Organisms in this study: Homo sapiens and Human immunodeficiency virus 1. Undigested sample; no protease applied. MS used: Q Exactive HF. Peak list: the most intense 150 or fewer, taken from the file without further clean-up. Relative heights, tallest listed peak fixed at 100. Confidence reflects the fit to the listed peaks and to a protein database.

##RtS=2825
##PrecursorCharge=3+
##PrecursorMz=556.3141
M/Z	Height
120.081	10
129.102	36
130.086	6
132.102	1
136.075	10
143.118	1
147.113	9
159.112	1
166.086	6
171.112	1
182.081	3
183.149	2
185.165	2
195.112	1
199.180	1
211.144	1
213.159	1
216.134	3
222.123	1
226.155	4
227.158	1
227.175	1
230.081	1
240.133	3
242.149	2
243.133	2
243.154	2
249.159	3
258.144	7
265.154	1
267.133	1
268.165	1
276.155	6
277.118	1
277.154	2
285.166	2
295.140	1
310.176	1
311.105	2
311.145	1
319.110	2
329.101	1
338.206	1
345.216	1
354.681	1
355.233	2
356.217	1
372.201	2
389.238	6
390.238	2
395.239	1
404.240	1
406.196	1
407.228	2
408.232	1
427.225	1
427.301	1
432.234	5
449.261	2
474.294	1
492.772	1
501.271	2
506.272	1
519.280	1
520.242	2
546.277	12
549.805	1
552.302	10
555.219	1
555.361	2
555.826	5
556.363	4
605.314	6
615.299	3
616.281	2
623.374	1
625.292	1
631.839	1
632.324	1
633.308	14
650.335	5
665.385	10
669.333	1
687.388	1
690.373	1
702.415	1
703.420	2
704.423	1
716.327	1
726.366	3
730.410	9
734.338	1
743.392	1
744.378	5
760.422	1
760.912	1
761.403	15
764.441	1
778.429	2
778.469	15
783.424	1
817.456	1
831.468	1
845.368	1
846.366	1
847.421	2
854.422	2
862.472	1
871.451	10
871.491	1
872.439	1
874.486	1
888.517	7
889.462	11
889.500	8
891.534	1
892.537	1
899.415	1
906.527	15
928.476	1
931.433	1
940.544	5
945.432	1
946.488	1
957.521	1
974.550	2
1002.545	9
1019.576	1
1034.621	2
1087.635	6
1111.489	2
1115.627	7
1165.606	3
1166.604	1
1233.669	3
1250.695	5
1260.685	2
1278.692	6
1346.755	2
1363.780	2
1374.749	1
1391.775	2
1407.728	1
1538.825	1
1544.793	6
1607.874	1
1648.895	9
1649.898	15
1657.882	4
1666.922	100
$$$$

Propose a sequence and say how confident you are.
1. RGAFNSKQLLYLEK: 99%

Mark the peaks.
imm F 120.081
y1-H2O 129.102
y1-NH3 130.086
imm Y 136.075
y1 147.113
int. LL-CO 199.180
int. SK 216.134
int. LL 227.175
int. QL 242.149
int. LE 243.133
int. LY-CO 249.159
y2-H2O 258.144
y2 276.155
int. LY 277.154
b3 285.166
int. QLL 355.233
b7-H2O^2 372.201
y3 389.238
int. LLY 390.238
a4 404.240
int. YLE 406.196
b4 432.234
b9-H2O^2 492.772
int. LYLE 519.280
b5 546.277
b10-NH3^2 549.805
y4 552.302
a6 605.314
b6-H2O 615.299
b6-NH3 616.281
b6 633.308
y5 665.385
b12-H2O^2 687.388
b7-H2O 743.392
b7-NH3 744.378
b13^2 760.912
b7 761.403
y6 778.469
b8-H2O 871.451
b8-NH3 872.439
y7-H2O 888.517
b8 889.462
y7-NH3 889.500
y7 906.527
a9 974.550
b9 1002.545
y8 1034.621
a10 1087.635
b10 1115.627
a11 1250.695
b11-H2O 1260.685
b11 1278.692
a12 1363.780
b12-NH3 1374.749
b12 1391.775
precursor 1666.922

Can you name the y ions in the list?
y1, y2, y3, y4, y5, y6, y7 and y8.

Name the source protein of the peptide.
Protein tyrosine phosphatase type IVA 1 (PTP4A1, Q93096, Homo sapiens), residues 138 to 151 (shared; other genes: 1).

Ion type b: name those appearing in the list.
b3, b4, b5, b6, b7, b8, b9, b10, b11, b12 and b13.

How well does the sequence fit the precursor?
Computed m/z 556.3140, giving +0.1 ppm error.